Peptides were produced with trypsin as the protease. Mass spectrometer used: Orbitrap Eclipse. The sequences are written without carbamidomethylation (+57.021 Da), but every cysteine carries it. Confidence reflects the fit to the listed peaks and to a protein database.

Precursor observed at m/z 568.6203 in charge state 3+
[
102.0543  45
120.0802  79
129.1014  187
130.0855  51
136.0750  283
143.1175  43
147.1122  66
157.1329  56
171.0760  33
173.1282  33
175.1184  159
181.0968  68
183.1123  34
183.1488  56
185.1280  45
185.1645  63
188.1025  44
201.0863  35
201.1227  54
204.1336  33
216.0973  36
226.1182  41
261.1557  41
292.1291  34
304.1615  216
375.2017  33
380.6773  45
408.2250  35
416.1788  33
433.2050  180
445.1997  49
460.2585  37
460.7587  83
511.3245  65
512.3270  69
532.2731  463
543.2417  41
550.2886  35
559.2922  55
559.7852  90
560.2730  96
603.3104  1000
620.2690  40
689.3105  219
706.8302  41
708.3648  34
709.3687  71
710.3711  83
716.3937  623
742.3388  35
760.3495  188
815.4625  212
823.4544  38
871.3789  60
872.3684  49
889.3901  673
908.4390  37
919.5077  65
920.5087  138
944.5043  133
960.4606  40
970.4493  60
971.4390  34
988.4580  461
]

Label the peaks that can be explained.
mz,ion
102.0543,Imm-E
157.1329,IA-CO internal
175.1184,y1
185.1280,IA internal
188.1025,TN-CO internal
201.0863,EA internal
216.0973,TN internal
304.1615,y2
380.6773,b7^2
416.1788,y3-NH3
433.2050,y3
445.1997,b8^2
532.2731,y4
543.2417,b5-NH3
560.2730,b5
603.3104,y5
689.3105,b6
716.3937,y6
742.3388,b7-H2O
760.3495,b7
815.4625,y7
871.3789,b8-H2O
872.3684,b8-NH3
889.3901,b8
944.5043,y8
960.4606,a9
970.4493,b9-H2O
971.4390,b9-NH3
988.4580,b9

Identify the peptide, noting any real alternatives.
KESTNEAEVIAVEER [99%]

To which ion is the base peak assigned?
Identity of m/z 603.3104: y5 - the last 5 residues (AVEER), charge 1+.

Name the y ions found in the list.
y1, y2, y3, y4, y5, y6, y7 and y8.